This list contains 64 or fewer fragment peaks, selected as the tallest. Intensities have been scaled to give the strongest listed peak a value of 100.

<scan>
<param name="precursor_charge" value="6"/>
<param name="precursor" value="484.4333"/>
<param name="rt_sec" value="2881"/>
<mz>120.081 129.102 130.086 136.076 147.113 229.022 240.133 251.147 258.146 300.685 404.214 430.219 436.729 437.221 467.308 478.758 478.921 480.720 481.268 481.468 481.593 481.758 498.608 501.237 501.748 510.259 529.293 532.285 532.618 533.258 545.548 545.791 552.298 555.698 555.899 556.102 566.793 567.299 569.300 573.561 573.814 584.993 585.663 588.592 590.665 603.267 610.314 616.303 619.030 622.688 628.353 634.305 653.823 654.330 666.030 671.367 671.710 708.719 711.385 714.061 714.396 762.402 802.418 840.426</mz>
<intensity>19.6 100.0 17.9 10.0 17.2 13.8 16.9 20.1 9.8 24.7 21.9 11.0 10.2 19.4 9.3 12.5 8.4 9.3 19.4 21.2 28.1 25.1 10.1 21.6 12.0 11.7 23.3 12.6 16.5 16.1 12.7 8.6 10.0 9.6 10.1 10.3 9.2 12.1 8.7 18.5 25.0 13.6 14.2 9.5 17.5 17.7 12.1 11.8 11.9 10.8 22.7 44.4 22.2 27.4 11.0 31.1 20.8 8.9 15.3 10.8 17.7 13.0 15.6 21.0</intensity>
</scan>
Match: KNVVGARRSSWRVVSSIEQKTEGAEK (confidence 0.90)
Modified residues: none; Matched intensity: 52%; Backbone bonds with an ion: 10 of 25; Neutral mass: 2900.556 Da; Residues whose order the peaks leave open: K1-V14, G23-E25
Assignments:
147.113 → y1
404.214 → y4
533.258 → y5
634.305 → y6
762.402 → y7
510.259 → y9++
566.793 → y10++
610.314 → y11++
653.823 → y12++
590.665 → b16+++
628.353 → b17+++
671.367 → b18+++
714.061 → b19+++
129.102 → y1-H2O
130.086 → y1-NH3
258.146 → y2-H2O
616.303 → y6-H2O
436.729 → y8-H2O++
437.221 → y8-NH3++
501.748 → y9-NH3++
481.268 → b5-NH3
481.593 → precursor-NH3^6
430.219 → SWR internal
481.758 → precursor-NH3^6 iso1
567.299 → y10++ iso1
654.330 → y12++ iso1
714.396 → b19+++ iso1

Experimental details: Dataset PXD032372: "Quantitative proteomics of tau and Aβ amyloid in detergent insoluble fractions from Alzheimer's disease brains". The sample under study is from Homo sapiens. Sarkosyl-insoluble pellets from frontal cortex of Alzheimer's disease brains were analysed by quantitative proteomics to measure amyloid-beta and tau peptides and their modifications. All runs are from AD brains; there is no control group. Experimental condition: material: frontal cortex; clinical group: Alzheimer's disease. Digestion protease: Lys-N. Instrument: Orbitrap Eclipse (fragmentation by HCD).